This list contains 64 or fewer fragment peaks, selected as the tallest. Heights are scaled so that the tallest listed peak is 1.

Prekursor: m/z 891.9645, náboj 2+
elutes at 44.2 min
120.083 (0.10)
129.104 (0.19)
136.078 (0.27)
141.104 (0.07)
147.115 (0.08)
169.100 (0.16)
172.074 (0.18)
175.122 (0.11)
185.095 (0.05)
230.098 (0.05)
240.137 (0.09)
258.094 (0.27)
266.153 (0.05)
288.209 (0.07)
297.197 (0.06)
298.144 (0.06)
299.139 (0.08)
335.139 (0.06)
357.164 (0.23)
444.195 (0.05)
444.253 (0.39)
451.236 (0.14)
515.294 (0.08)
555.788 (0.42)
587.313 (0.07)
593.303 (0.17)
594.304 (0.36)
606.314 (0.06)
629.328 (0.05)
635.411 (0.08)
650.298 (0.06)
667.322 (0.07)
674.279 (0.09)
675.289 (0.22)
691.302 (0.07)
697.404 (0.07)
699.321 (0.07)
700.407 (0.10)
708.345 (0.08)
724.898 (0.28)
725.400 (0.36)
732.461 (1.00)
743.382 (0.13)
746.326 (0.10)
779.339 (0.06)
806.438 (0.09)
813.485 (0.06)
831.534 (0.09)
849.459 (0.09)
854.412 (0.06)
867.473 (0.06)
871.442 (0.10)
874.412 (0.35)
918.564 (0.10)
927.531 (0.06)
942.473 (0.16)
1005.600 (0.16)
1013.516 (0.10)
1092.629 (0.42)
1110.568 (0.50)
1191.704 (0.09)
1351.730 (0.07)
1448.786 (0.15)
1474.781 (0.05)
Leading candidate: GNYPC[Carbamidomethyl]VSSSVPPHLLR
How sure: firm
Mass error: +14.7 ppm
Backbone bonds with an ion: 12 of 15
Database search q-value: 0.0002
Taxon: Carnobacterium maltaromaticum
Fragment matches: 732.461 (y_6); 1092.629 (y_10); 725.400 (y_13++ M+1); 724.898 (y_13++); 136.078 (Y immonium); 357.164 (internal-PC[Carbamidomethyl]V); 172.074 (b_2); 1005.600 (y_9); 1448.786 (y_13); 175.122 (y_1); 918.564 (y_8); 1191.704 (y_11); 806.438 (y_14++); 674.279 (b_6-NH3); 831.534 (y_7); 635.411 (y_5); 1351.730 (y_12); 691.302 (b_6); 288.209 (y_2); 335.139 (b_3); 444.195 (internal-PC[Carbamidomethyl]VS)

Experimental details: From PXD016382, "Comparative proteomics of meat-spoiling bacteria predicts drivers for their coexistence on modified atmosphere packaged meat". Sample conditions: material: bacterial cells; medium: meat simulation medium; time: exponential growth phase. Proteins were digested with trypsin. The instrument in this experiment was Q Exactive HF-X; ions were fragmented by HCD.